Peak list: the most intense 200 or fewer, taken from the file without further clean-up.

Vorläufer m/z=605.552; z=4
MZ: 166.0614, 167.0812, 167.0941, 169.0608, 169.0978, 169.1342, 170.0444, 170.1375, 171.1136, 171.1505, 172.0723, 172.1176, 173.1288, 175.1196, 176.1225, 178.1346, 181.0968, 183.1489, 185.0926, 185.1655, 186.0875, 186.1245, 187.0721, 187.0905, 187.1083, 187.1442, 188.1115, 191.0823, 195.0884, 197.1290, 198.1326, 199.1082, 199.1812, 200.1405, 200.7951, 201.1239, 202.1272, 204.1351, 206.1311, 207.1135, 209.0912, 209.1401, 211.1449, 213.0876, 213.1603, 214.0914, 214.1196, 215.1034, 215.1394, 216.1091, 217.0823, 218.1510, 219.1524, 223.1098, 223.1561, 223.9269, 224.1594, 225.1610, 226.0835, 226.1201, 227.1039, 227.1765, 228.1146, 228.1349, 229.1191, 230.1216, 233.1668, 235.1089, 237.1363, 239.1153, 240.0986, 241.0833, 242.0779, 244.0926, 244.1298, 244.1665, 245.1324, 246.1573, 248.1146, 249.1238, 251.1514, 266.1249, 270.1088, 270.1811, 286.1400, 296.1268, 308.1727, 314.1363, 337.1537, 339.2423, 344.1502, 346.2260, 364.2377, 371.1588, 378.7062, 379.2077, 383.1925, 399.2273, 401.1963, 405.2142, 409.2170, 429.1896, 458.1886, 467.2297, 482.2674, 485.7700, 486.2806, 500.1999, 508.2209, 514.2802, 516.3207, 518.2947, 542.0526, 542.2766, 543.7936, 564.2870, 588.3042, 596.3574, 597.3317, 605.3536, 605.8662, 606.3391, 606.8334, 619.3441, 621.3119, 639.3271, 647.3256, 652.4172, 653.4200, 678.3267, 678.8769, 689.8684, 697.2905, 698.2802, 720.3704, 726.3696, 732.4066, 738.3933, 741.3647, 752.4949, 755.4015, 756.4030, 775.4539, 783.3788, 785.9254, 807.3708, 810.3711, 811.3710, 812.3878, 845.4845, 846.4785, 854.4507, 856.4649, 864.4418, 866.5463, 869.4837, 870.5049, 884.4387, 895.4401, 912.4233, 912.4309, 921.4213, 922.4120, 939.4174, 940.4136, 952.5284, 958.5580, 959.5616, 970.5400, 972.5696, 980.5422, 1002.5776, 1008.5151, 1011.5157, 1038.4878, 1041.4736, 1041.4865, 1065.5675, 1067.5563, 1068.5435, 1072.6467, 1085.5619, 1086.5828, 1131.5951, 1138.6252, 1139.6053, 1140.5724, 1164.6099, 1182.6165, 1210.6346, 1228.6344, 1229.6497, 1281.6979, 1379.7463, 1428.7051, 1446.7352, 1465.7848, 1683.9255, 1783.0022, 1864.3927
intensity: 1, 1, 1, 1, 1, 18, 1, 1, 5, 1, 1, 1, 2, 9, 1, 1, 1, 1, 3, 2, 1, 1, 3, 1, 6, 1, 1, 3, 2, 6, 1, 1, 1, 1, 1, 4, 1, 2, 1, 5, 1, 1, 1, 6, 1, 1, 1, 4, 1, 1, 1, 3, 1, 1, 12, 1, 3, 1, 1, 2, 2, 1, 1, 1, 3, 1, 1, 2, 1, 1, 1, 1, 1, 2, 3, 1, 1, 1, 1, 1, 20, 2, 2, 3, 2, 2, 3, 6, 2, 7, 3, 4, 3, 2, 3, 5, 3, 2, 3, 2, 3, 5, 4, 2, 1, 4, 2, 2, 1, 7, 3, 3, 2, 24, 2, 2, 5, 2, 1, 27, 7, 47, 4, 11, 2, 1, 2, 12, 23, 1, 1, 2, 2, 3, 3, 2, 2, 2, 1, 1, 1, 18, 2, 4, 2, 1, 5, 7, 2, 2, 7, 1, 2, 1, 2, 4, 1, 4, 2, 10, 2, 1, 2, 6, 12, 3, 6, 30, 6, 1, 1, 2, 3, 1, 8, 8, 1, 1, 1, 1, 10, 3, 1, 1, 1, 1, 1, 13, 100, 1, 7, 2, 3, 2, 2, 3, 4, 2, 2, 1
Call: YAGHLPSGEEPVPDTLHTLTER [very high]
PTMs: none; Chemical formula: C106H163N29O36; Monoisotopic mass: 2418.1816 Da; Explained intensity: 47%; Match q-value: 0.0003; Source protein: Transcriptional regulatory protein LiaR (liaR12, A0ABY3Z9Q3); Organism: Streptomyces rimosus
What each peak is:
  175.1196 y1+
  405.2142 y3+
  518.2947 y4+
  619.3441 y5+
  756.4030 y6+
  378.7062 y6++
  869.4837 y7+
  970.5400 y8+
  485.7700 y8++
  1085.5619 y9+
  1182.6165 y10+
  1281.6979 y11+
  689.8684 y12++
  235.1089 b2+
  429.1896 b4+
  542.2766 b5+
  639.3271 b6+
  726.3696 b7+
  783.3788 b8+
  912.4233 b9+
  1041.4736 b10+
  738.3933 y6-H2O+
  952.5284 y8-H2O+
  1067.5563 y9-H2O+
  1068.5435 y9-NH3+
  1164.6099 y10-H2O+
  621.3119 b6-H2O+
  383.1925 b8-H2O++
  207.1135 a2+
  401.1963 a4+
  514.2802 a5+
  167.0812 internal PS-H2O
  167.0941 internal GH-CO
  169.0608 internal GE-H2O
  169.1342 internal PV-CO
  183.1489 internal LP-CO
  185.0926 internal PS
  187.0721 internal GE
  187.1442 internal TL-CO
  195.0884 internal GH
  197.1290 internal PV
  199.1082 internal EP-CO
  209.0912 internal EP-H2O
  211.1449 internal LP
  213.0876 internal PD
  215.1394 internal TL
  217.0823 internal DT
  223.1561 internal HL-CO
  227.1039 internal EP
  239.1153 internal HT
  251.1514 internal HL
  266.1249 internal AGH
  296.1268 internal PDT-H2O
  308.1727 internal GHL
  314.1363 internal PDT
  371.1588 internal PSGE
  379.2077 internal AGHL
  467.2297 internal DTLH
  500.1999 internal PSGEE
  170.1375 internal PV-CO isotope
  176.1225 y1+ isotope
  198.1326 internal PV isotope
  214.0914 internal PD isotope
  224.1594 internal HL-CO isotope

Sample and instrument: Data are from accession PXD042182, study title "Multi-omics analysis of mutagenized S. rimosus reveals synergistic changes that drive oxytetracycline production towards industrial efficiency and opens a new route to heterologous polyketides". The sample was taken from Streptomyces rimosus subsp. rimosus. Sample details: material: cells. enzyme=trypsin. Which instrument? Q Exactive HF. These are deconvoluted peaks, so an ion of higher charge, the precursor included, can appear at its 1+ m/z.